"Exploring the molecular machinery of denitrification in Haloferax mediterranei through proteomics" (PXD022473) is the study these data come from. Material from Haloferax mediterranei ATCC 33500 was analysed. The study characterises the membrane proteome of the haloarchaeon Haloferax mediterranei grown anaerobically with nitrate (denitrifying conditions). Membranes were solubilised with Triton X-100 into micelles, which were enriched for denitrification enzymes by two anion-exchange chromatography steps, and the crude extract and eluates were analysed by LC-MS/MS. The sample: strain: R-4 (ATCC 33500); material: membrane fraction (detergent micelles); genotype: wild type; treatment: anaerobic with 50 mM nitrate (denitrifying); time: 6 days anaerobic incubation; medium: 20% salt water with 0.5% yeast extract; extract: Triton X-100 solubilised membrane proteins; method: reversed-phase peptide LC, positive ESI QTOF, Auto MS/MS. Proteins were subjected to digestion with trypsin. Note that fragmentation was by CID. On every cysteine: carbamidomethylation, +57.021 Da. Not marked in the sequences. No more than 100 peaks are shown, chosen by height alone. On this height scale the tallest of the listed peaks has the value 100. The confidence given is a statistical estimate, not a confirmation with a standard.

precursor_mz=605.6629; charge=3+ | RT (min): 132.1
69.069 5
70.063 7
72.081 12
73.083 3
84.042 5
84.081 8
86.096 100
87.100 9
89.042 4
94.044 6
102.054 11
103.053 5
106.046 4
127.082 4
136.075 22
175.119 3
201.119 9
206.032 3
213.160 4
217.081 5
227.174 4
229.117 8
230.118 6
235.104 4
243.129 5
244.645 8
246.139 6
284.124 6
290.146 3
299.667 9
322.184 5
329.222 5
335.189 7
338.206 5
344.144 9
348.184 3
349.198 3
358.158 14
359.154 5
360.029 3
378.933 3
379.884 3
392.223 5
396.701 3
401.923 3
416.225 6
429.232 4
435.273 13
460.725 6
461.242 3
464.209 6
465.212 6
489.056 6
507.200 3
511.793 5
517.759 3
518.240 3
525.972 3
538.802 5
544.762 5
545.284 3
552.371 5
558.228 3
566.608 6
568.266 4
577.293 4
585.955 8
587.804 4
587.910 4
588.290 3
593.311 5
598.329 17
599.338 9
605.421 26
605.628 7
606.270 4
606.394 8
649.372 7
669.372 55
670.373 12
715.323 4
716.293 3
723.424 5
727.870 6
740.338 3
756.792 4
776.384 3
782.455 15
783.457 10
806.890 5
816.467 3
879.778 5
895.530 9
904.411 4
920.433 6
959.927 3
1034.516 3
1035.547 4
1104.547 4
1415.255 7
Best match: IDEVYK(carb)ELLAYLFR
Estimated confidence: 90%
Other possibilities: -
Elemental formula: C86H131N19O24
Monoisotopic mass: 1813.9614 Da
Error: +3.0 ppm
Intensity explained: 49%
Bond coverage: 9 of 13
Source protein: proline dehydrogenase (yusM, I3R1E5)
Location: 178-191
Protein's organism: Haloferax mediterranei
Measured neutral mass: 1813.967 Da
Identified fragments:
86.096,Imm-L/I
669.372,y5
136.075,Imm-Y
598.329,y4
782.455,y6
358.158,b3
435.273,y3
72.081,Imm-V
670.373,y5 13C
102.054,Imm-E
783.457,y6 13C
299.667,y4²⁺
344.144,int DEV
87.100,Imm-L/I 13C
895.530,y7
229.117,b2
335.189,y5²⁺
460.725,b7²⁺
920.433,b7
322.184,y2
577.293,int YK(carb)EL
227.174,int LL
175.119,y1